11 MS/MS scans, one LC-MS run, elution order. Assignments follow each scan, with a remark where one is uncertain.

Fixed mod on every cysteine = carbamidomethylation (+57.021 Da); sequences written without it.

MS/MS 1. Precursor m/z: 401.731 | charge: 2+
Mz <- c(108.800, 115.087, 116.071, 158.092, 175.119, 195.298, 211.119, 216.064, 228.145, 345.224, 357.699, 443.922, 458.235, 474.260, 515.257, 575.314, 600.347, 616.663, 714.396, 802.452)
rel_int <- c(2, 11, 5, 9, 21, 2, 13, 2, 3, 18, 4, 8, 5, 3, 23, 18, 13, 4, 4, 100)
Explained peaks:
mz,ion
175.119,y1
345.224,y3
575.314,y5
228.145,b2
458.235,b4
515.257,b5
158.092,y1-NH3
357.699,y6-NH3^2+
211.119,b2-NH3
802.452,precursor
Shortlist:
1. ARTEGIR (confidence 0.99)
Modified residues: none
Chemical formula: C32H59N13O11
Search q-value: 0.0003
Observed mass: 801.447 Da

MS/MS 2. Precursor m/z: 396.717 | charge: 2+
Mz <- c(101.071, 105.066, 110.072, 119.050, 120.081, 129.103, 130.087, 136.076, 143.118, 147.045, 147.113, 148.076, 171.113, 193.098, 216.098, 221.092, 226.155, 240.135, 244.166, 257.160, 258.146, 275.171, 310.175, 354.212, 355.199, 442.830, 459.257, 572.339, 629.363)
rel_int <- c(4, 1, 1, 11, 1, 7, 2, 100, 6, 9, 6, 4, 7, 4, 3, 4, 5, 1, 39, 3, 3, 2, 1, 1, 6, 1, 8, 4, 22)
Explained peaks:
mz,ion
147.113,y1
244.166,y2
459.257,y4
572.339,y5
629.363,y6
221.092,b2
129.103,y1-H2O
130.087,y1-NH3
226.155,y2-H2O
354.212,y3-H2O
355.199,y3-NH3
193.098,a2
143.118,internal GL-CO
171.113,internal GL
216.098,internal SQ
240.135,internal GLS-H2O
258.146,internal GLS
101.071,imm Q
136.076,imm Y
Shortlist:
1. YGLSQPK (confidence 0.99)
Modified residues: none
Chemical formula: C36H57N9O11
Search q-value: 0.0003
Observed mass: 791.419 Da

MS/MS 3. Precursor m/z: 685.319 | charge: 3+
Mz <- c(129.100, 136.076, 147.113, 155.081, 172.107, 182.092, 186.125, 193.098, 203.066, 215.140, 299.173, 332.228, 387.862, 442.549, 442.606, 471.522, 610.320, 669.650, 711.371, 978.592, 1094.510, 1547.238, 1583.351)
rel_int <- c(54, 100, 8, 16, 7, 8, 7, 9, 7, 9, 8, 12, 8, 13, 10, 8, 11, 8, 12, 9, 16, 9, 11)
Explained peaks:
mz,ion
147.113,y1
332.228,y3
610.320,y5
711.371,y6
1094.510,y9
299.173,b3
182.092,b2-H2O
172.107,a2
186.125,internal GK
203.066,internal SD
136.076,imm Y
Shortlist:
1. QAVSDSSDGIGYYTYDGKK (confidence 0.90)
Modified residues: none
Chemical formula: C89H132N22O34
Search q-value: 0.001
Observed mass: 2052.935 Da

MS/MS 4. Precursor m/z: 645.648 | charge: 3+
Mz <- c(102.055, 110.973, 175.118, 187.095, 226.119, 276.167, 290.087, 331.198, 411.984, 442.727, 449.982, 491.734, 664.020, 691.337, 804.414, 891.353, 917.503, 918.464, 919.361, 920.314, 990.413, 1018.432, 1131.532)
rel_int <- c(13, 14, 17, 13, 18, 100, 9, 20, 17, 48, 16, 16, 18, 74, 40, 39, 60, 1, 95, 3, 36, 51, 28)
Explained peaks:
mz,ion
175.118,y1
276.167,y2
691.337,y6
804.414,y7
917.503,y8
919.361,b8
1018.432,b9
1131.532,b10
187.095,y3-H2O^2+
102.055,a1
Shortlist:
1. ERDTAECGVLISNVDTR (confidence 0.90)
Modified residues: only the fixed ones
Chemical formula: C77H131N25O31S
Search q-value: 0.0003
Observed mass: 1933.922 Da

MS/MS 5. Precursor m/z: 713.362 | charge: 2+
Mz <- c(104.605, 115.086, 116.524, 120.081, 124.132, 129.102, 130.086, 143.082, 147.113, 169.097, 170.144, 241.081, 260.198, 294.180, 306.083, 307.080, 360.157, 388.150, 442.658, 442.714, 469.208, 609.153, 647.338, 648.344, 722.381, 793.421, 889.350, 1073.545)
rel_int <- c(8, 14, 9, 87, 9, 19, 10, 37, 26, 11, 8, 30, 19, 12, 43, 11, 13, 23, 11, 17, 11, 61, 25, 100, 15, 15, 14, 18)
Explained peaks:
mz,ion
147.113,y1
294.180,y2
722.381,y7
793.421,y8
143.082,b2
129.102,y1-H2O
130.086,y1-NH3
469.208,b6-NH3
115.086,a2
120.081,imm F
Shortlist:
1. AAATGNFAAAQSAFK (confidence 0.90)
Modified residues: none
Chemical formula: C63H96N18O20
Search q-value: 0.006
Observed mass: 1424.709 Da

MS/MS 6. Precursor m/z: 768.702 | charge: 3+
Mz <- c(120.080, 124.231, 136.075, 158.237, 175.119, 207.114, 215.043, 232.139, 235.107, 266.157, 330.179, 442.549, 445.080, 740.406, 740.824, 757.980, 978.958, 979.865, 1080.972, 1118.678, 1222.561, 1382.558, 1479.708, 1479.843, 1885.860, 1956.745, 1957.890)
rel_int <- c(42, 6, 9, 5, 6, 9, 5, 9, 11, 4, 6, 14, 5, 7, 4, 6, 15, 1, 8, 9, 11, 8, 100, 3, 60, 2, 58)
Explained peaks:
mz,ion
175.119,y1
232.139,y2
1222.561,y11
1479.708,y13
1885.860,y17
978.958,y18^2+
235.107,b2
330.179,b3-H2O
207.114,a2
120.080,imm F
136.075,imm Y
Shortlist:
1. FSIAGYADTRPVYSNETAEGR (confidence 0.90)
Modified residues: none
Chemical formula: C100H150N28O35
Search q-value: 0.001
Observed mass: 2303.084 Da

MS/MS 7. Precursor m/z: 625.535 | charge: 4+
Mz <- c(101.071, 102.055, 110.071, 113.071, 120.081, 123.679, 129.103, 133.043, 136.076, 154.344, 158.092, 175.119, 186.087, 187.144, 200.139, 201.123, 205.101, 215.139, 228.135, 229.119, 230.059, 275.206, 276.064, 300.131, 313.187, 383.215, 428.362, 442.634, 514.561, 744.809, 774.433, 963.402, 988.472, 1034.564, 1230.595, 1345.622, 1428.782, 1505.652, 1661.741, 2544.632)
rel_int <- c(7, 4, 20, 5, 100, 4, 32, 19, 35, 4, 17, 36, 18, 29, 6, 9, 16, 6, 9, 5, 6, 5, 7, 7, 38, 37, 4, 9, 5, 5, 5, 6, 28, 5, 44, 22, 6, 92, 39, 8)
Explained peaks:
mz,ion
175.119,y1
383.215,y3
988.472,y8
1230.595,y10
1345.622,y11
1505.652,y12
1661.741,y14
186.087,b2
300.131,b3
158.092,a2
200.139,internal NI-CO
201.123,internal ID-CO
228.135,internal NI
229.119,internal ID
276.064,internal CD
102.055,imm E
110.071,imm H
120.081,imm F
133.043,imm C(cam)
136.076,imm Y
Shortlist:
1. NANIDYFGVCDLEGNRYDAHR (confidence 0.90)
Modified residues: only the fixed ones
Chemical formula: C106H155N33O36S
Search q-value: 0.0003
Observed mass: 2498.111 Da

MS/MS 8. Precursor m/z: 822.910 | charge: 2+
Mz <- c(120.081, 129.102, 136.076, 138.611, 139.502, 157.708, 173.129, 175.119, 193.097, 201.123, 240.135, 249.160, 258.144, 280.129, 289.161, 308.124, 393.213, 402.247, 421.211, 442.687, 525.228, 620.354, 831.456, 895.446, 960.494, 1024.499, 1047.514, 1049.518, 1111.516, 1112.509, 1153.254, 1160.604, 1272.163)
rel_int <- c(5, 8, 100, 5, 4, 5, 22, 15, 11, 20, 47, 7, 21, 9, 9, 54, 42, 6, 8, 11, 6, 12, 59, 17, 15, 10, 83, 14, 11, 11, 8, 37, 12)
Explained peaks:
mz,ion
175.119,y1
289.161,y2
402.247,y3
620.354,y5
895.446,y8
1024.499,y9
1111.516,y10
201.123,b2
258.144,b3
421.211,b4
960.494,y9-CH4SO
1160.604,y11-CH4SO
240.135,b3-H2O
173.129,a2
393.213,a4
308.124,internal SGY
120.081,imm F
136.076,imm Y
1112.509,y10 iso1
Shortlist:
1. ISGYISEGAM(+15.99)AFLNR (confidence 0.99)
Modified residues: oxidation on M10
Chemical formula: C72H113N19O23S
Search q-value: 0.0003
Observed mass: 1643.805 Da

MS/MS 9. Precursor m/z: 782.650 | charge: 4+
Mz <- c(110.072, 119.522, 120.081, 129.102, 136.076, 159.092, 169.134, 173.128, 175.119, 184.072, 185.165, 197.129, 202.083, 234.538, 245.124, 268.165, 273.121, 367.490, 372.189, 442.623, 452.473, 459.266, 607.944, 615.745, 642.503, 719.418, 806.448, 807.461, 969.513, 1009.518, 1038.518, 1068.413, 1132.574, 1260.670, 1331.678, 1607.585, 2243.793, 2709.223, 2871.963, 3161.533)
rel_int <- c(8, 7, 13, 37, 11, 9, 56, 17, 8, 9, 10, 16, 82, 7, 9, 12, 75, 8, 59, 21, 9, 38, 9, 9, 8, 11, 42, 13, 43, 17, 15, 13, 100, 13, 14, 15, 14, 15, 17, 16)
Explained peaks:
mz,ion
175.119,y1
459.266,y4
719.418,y6
806.448,y7
969.513,y8
1132.574,y9
1260.670,y10
202.083,b2
273.121,b3
372.189,b4
184.072,b2-H2O
245.124,a3
169.134,internal PV-CO
197.129,internal PV
268.165,internal PVA
120.081,imm F
136.076,imm Y
Shortlist:
1. NSAVIPVATNSGPSGTLDDAKYYSFIGVQR (confidence 0.90)
Modified residues: none
Chemical formula: C138H215N37O46
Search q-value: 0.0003
Observed mass: 3126.571 Da

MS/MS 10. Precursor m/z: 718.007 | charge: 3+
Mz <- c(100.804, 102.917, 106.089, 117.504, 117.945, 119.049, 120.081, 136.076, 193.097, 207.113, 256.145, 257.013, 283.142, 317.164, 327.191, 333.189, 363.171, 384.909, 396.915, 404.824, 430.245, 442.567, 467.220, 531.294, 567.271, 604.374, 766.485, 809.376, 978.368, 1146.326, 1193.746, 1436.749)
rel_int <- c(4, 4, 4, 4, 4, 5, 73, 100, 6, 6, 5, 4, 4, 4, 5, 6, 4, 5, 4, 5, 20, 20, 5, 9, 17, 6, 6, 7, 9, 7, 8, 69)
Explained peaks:
mz,ion
333.189,y2
430.245,y3
531.294,y4
809.376,y6
207.113,y3-NH3^2+
467.220,b6-H2O
120.081,imm F
136.076,imm Y
Shortlist:
1. EGAAVGGTFVYGYAYDTPWK (confidence 0.60)
Observed mass: 2150.999 Da

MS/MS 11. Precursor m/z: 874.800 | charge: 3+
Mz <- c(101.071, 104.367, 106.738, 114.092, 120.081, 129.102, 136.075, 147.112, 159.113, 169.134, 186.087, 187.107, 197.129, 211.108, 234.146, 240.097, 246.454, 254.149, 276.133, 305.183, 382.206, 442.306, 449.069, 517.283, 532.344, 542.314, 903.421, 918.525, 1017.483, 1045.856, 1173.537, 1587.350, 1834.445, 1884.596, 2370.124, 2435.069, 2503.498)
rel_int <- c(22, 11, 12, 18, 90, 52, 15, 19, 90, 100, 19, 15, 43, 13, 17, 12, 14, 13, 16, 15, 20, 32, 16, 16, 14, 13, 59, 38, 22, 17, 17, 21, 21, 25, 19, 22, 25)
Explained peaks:
mz,ion
147.112,y1
234.146,y2
305.183,y3
532.344,y5
918.525,y9
187.107,b2
129.102,y1-H2O
159.113,a2
254.149,internal PVG
382.206,internal PVGQ
101.071,imm Q
120.081,imm F
136.075,imm Y
Shortlist:
1. SVPVGQYTEQIFQNLGLTDKVASK (confidence 0.90)
Modified residues: none
Chemical formula: C117H188N30O38
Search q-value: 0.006
Observed mass: 2621.378 Da

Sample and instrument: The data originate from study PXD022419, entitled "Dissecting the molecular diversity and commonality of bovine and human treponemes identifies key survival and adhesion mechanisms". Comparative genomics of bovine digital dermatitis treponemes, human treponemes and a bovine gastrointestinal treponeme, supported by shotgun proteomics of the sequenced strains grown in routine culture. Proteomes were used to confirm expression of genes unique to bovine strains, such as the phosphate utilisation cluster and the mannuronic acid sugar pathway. Sample details: material: cell pellet. Enzymatic digestion was performed using trypsin. Acquisition instrument: Q Exactive.